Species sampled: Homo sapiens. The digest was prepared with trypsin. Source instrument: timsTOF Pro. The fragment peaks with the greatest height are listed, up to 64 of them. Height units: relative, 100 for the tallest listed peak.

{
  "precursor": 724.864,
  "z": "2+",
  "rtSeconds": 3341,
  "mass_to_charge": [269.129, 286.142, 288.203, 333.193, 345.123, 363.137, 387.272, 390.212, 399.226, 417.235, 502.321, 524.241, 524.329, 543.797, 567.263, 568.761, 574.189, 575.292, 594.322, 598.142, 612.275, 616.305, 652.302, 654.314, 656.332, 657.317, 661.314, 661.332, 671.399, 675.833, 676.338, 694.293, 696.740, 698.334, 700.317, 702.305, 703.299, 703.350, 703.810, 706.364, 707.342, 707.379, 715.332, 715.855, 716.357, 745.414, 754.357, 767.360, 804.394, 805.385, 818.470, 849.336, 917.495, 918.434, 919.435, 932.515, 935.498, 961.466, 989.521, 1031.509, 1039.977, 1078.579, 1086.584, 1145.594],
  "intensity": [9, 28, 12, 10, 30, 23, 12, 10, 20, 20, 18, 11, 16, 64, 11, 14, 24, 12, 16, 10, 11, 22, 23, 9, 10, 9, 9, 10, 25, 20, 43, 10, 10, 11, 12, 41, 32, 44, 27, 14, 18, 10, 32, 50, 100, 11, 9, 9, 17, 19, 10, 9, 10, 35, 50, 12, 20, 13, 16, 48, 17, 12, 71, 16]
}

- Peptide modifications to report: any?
  Yes, the peptide has propionamide on C1.

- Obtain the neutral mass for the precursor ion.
  By the relation M = (m/z − 1.00728) × 2, M is 1447.713 Da.

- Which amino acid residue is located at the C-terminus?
  That is arginine (R).

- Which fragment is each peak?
  y2 at 288.203, y3 at 387.272, y4 at 524.329, y5 at 671.399, y6 at 818.470, y7 at 932.515, y8 at 989.521, y9 at 1086.584, y9^2+ at 543.797, y10^2+ at 594.322, b3 at 363.137, b3-H2O at 345.123, prec-H2O^2+ at 715.855, prec-NH3^2+ at 716.357, internal STP at 286.142, internal PGNFFH at 700.317

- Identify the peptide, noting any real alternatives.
  C(+71.04)STPGNFFHVLR
P(correct): 99%
Also possible: n/a

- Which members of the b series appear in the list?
  b3.